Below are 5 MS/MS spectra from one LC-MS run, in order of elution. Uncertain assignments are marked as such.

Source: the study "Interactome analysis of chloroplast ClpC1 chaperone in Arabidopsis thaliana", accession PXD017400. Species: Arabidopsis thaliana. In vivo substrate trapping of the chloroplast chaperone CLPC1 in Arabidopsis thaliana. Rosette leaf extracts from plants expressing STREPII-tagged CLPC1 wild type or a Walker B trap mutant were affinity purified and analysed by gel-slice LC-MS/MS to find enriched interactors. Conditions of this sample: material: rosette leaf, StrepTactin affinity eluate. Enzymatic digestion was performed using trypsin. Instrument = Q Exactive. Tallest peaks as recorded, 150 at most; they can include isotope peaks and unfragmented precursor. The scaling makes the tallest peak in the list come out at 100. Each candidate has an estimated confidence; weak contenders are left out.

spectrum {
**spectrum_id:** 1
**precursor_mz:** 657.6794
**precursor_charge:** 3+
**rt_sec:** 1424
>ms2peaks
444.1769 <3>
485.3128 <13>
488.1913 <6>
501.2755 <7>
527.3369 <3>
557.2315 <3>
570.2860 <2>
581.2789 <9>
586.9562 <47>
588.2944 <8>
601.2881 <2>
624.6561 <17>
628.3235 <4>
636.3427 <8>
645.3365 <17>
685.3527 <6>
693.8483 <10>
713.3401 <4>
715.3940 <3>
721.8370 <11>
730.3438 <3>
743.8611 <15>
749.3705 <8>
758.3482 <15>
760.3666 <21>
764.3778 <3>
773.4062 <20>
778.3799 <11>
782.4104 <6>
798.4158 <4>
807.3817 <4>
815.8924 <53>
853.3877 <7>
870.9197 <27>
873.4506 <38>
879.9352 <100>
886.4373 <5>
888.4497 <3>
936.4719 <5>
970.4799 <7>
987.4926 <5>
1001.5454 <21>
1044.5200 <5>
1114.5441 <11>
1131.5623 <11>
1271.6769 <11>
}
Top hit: VIKDEN[Deamidated]GNVKLDC[Carbamidomethyl]PAIGK (98%)
What each peak is: y(5) = 485.3128, y(6) +C[Carbamidomethyl] = 645.3365, y(7) +D = 760.3666, y(8) +L = 873.4506, y(9) +K = 1001.5454, y(9)++ = 501.2755, y(12) +GNV = 1271.6769, y(12)++ = 636.3427, y(13)++ +N[Deamidated] = 693.8483, y(15)++ +DE = 815.8924, y(16)++ +K = 879.9352, y(16)+++ = 586.9562, y(17)++ +I = 936.4719, y(17)+++ = 624.6561, b(9) = 970.4799, b(13)++ = 743.8611, y(13)-NH3++ = 685.3527, y(14)-H2O++ = 749.3705, y(15)-NH3++ = 807.3817, y(16)-H2O++ = 870.9197

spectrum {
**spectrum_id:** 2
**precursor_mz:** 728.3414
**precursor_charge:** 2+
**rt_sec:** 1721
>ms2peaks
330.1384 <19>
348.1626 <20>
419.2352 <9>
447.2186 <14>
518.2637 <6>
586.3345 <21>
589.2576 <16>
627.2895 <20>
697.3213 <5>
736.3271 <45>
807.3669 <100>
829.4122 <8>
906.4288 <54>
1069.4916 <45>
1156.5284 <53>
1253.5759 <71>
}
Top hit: TTPSYVAFTD[Dehydrated]SER (35%); TTPSYVAFT[Dehydrated]DSER (25%); TTPSYVAFTDSE[Dehydrated]R (20%); TTPSYVAFTDS[Dehydrated]ER (5%)
What each peak is (top candidate): y(5) = 589.2576, y(6) +F = 736.3271, y(7) +A = 807.3669, y(8) +V = 906.4288, y(9) +Y = 1069.4916, y(10) +S = 1156.5284, y(11) +P = 1253.5759, y(11)++ = 627.2895, int. PSYVA = 518.2637

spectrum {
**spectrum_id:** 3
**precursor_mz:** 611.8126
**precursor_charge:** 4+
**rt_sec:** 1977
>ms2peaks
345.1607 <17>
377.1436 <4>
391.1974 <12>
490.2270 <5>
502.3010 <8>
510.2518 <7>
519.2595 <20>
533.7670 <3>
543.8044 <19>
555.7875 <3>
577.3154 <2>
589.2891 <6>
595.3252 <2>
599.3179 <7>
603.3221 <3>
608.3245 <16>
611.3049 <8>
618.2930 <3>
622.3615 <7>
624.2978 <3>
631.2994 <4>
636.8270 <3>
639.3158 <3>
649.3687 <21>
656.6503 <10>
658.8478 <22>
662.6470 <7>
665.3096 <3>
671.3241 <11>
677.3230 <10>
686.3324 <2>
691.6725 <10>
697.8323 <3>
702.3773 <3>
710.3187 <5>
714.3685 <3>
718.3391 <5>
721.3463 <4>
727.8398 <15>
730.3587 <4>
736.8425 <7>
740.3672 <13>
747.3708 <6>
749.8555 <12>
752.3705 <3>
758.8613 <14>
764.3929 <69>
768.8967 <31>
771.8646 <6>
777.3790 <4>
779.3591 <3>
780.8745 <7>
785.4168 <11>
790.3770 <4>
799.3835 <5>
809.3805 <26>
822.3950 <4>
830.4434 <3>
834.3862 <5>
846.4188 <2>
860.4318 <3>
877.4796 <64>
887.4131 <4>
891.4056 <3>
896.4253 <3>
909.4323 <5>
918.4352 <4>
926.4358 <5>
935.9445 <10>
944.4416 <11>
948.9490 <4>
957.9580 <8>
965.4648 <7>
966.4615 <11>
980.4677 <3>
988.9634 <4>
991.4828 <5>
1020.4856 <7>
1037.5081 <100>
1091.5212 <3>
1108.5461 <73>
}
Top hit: unidentified

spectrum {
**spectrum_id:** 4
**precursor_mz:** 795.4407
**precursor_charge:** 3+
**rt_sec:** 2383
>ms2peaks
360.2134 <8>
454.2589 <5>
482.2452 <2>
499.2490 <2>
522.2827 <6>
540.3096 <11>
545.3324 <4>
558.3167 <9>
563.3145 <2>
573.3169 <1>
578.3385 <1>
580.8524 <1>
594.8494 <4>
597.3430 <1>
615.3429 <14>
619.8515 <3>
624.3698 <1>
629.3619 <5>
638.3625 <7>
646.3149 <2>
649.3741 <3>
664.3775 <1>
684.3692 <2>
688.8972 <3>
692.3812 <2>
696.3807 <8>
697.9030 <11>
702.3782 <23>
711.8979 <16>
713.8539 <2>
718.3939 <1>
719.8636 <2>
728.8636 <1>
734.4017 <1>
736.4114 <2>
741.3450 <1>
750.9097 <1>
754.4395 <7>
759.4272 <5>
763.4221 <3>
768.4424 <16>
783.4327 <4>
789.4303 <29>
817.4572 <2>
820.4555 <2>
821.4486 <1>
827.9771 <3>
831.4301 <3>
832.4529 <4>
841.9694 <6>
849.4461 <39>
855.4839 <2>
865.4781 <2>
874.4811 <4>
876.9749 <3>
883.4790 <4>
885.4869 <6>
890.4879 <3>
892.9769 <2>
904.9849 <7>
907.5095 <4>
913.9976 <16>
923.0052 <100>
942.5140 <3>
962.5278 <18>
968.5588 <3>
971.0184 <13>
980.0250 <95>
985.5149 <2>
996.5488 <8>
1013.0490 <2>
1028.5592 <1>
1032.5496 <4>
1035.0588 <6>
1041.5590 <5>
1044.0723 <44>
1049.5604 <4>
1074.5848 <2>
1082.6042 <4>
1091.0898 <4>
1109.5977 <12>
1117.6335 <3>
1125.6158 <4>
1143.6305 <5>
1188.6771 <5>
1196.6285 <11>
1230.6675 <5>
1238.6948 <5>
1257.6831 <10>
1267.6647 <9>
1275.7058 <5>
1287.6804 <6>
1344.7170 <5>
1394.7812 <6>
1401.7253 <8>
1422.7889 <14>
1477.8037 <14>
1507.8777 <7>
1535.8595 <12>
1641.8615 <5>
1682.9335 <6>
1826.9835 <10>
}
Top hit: [Formyl]-VGLKNPNRPIASFIFSGPTGVGK (60%)
What each peak is: y(6) = 558.3167, y(7) +G = 615.3429, y(8) +S = 702.3782, y(9) +F = 849.4461, y(10) +I = 962.5278, y(11) +F = 1109.5977, y(12) +S = 1196.6285, y(13) +A = 1267.6647, y(15) +PI = 1477.8037, y(16)++ +R = 817.4572, y(17)++ +N = 874.4811, y(18)++ +P = 923.0052, y(19)++ +N = 980.0250, y(20)++ +K = 1044.0723, y(20)+++ = 696.3807, b(5) = 540.3096, b(8) +PNR = 907.5095, b(8)++ = 454.2589, b(10) +PI = 1117.6335, b(11) +A = 1188.6771, b(11)++ = 594.8494, b(12) +S = 1275.7058, b(12)++ = 638.3625, b(13) +F = 1422.7889, b(13)++ = 711.8979, b(14) +I = 1535.8595, b(14)++ = 768.4424, b(15) +F = 1682.9335, b(15)++ = 841.9694, b(16)++ +S = 885.4869, b(17) +G = 1826.9835, b(17)++ = 913.9976, b(19)++ +PT = 1013.0490, b(20)++ +G = 1041.5590, b(21)++ +V = 1091.0898, y(7)-H2O = 597.3430, y(8)-H2O = 684.3692, y(9)-H2O = 831.4301, y(17)-H2O++ = 865.4781, y(19)-H2O++ = 971.0184, y(20)-H2O++ = 1035.0588, b(8)-NH3 = 890.4879, b(12)-H2O++ = 629.3619, b(14)-H2O++ = 759.4272, b(16)-NH3++ = 876.9749, b(17)-H2O++ = 904.9849, b(20)-H2O++ = 1032.5496, a(13) = 1394.7812, a(14) = 1507.8777, p-H2O+++ = 789.4303, int. NPNR = 482.2452, int. PNRPI = 578.3385, int. PNRPIA = 649.3741

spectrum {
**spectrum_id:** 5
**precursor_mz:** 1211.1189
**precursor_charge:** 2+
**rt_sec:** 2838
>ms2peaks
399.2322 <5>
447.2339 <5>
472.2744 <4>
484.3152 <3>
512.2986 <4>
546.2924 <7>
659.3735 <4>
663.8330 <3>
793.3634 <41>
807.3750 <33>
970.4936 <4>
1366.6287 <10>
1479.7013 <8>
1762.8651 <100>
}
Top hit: VLDALFPSVLGGTC[Propionamide]AIPGAFGC[Carbamidomethyl]GK (35%)
What each peak is: y(8) = 793.3634, y(14) = 1366.6287, y(15) +L = 1479.7013, y(18) +PSV = 1762.8651, b(5) = 512.2986, b(6) +F = 659.3735